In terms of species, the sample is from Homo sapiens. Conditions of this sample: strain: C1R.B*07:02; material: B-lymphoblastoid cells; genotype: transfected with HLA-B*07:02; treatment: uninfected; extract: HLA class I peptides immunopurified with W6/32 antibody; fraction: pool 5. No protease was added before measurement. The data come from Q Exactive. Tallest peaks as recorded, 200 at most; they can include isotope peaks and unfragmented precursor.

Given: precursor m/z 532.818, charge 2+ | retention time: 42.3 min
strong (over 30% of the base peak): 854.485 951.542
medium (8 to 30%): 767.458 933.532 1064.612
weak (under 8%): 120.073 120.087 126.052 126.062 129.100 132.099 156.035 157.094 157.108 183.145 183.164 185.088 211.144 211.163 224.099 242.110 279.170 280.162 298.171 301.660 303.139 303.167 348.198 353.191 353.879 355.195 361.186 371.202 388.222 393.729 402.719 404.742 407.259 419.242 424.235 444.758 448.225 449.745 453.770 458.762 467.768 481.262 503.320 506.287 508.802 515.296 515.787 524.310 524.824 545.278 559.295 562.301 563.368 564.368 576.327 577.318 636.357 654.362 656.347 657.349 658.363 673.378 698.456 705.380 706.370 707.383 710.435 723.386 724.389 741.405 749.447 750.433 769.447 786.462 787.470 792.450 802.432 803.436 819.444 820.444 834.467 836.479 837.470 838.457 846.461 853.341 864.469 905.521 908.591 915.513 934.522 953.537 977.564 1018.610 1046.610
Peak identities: 279.170 [y(2) +FL], 563.368 [y(4) +RK], 710.435 [y(5) +F], 767.458 [y(6) +G], 854.485 [y(7) +S], 951.542 [y(8) +P], 211.144 [b(2) +LP], 355.195 [b(4) +SG], 658.363 [b(6) +FR], 786.462 [b(7) +K], 933.532 [b(8) +F], 750.433 [y(6)-NH3], 836.479 [y(7)-H2O], 837.470 [y(7)-NH3], 934.522 [y(8)-NH3], 280.162 [b(3)-H2O], 915.513 [b(8)-H2O], 673.378 [int(PSGFRK)], 564.368 [y(4) isotope], 787.470 [b(7) isotope]
Plausible peptides:
- LPSGFRKFL 99%
PTMs: none | Share of listed intensity explained: 72% | Bond coverage: 8 of 8 | Protein: Large ribosomal subunit protein eL32 (RPL32, P62910) | Position in protein: 70-78 | Organism: Homo sapiens | Measured neutral mass: 1063.621 Da | Stretches of unproven order: none